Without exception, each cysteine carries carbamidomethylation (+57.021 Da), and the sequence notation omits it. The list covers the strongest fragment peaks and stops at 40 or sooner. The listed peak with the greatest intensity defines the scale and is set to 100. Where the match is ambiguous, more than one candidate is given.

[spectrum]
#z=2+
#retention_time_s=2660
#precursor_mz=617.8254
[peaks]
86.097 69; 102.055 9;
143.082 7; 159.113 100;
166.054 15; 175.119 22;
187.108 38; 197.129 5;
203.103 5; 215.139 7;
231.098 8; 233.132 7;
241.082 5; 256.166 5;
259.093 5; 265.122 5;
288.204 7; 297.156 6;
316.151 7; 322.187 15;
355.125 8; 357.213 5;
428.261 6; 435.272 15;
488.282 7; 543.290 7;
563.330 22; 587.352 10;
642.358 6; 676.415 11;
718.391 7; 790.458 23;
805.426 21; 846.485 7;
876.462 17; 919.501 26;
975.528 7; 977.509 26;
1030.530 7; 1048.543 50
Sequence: SVEENLQLFR
Reliability: 99%
Close rivals: none
PTMs: none
Calculated mass: 1233.6354 Da
Error: +0.7 ppm
Explained intensity: 68%
Bond coverage: 8 of 9
Organism: Cupriavidus necator
What each peak is: 86.097: immonium L/I | 102.055: immonium E | 159.113: a_2 | 175.119: y_1 | 187.108: b_2 | 231.098: int EE-CO | 241.082: int EE-H2O | 259.093: int EE | 316.151: b_3 | 322.187: y_2 | 435.272: y_3 | 563.330: y_4 | 676.415: y_5 | 790.458: y_6 | 919.501: y_7 | 1030.530: y_8-H2O | 1048.543: y_8
Probably co-isolated: AAITASMVAELR, 2+, precursor 616.84. Ions: 143.082: b_2 | 256.166: b_3 | 288.204: y_2 | 357.213: b_4 | 488.282: y_4 | 587.352: y_5 | 718.391: y_6 | 805.426: y_7 | 876.462: y_8 | 977.509: y_9

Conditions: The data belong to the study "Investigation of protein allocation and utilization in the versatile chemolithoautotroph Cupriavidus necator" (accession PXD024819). Taxon: Cupriavidus necator H16. The digest was prepared with trypsin. MS/MS on Q Exactive HF, fragmentation by HCD.